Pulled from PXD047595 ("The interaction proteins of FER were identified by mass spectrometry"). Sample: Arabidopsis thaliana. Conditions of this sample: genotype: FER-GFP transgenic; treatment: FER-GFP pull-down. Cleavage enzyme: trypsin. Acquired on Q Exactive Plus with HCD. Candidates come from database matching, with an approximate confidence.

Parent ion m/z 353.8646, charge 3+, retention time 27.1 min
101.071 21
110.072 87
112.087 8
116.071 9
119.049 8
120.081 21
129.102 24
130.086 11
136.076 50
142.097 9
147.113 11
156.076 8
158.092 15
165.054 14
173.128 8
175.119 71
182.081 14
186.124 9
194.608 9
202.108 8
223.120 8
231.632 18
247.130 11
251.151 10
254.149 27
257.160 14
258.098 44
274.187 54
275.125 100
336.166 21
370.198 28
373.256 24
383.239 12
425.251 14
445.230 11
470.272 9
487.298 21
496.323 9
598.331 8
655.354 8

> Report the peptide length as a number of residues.
The peptide is 9 residues long.

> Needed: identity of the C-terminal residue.
The residue is arginine (R).

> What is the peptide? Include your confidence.
1) HHLGQNVVR, very strong, 99%

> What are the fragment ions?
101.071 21 imm(Q)
110.072 87 imm(H)
112.087 8 imm(R-NH3)
116.071 9 ?
119.049 8 ?
120.081 21 ?
129.102 24 ?
130.086 11 ?
136.076 50 ?
142.097 9 ?
147.113 11 ?
156.076 8 ?
158.092 15 y1-NH3
165.054 14 ?
173.128 8 ?
175.119 71 y1
182.081 14 ?
186.124 9 ?
194.608 9 b3^2
202.108 8 ?
223.120 8 b4^2
231.632 18 ?
247.130 11 a2
251.151 10 int HL
254.149 27 ?
257.160 14 y2-NH3
258.098 44 ?
274.187 54 y2
275.125 100 b2
336.166 21 ?
370.198 28 b3-H2O
373.256 24 y3
383.239 12 ?
425.251 14 ?
445.230 11 b4
470.272 9 y4-NH3
487.298 21 y4
496.323 9 ?
598.331 8 y5-NH3
655.354 8 y6-NH3

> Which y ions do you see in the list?
y1, y2, y3 and y4.

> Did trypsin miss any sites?
Count: 0.